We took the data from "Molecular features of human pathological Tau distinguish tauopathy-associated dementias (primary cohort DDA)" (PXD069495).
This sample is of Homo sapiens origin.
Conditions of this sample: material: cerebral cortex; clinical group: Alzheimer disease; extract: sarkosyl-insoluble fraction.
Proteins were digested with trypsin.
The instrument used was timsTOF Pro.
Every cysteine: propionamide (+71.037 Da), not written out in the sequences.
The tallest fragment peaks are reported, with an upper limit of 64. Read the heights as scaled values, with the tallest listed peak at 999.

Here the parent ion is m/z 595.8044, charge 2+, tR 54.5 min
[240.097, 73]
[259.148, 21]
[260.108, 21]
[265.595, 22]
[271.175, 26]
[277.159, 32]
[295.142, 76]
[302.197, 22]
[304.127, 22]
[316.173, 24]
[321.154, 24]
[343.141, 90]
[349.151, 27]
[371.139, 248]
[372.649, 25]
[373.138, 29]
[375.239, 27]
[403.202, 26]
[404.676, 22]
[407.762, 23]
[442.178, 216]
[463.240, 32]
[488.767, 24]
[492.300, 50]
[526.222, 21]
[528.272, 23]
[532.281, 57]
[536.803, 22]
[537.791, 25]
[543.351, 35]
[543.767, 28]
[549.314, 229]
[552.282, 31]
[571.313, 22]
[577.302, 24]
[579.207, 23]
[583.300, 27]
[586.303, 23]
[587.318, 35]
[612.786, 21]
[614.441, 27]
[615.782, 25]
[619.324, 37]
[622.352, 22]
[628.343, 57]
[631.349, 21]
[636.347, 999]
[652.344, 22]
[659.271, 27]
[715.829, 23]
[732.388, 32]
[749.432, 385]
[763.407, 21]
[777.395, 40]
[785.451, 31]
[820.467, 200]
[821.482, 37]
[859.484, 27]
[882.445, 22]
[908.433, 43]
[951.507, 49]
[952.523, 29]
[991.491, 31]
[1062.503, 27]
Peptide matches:
#1 [Glu->pyro-Glu]-EQMAISGGFIR (0.75)
Marked peaks: 240.10 -> b2; 260.11 -> internal QM; 271.18 -> y2-NH3; 343.14 -> a3; 349.15 -> internal SGGF; 371.14 -> b3; 403.20 -> internal MAIS; 442.18 -> b4; 549.31 -> y5; 619.32 -> y6-NH3; 636.35 -> y6; 749.43 -> y7; 820.47 -> y8; 951.51 -> y9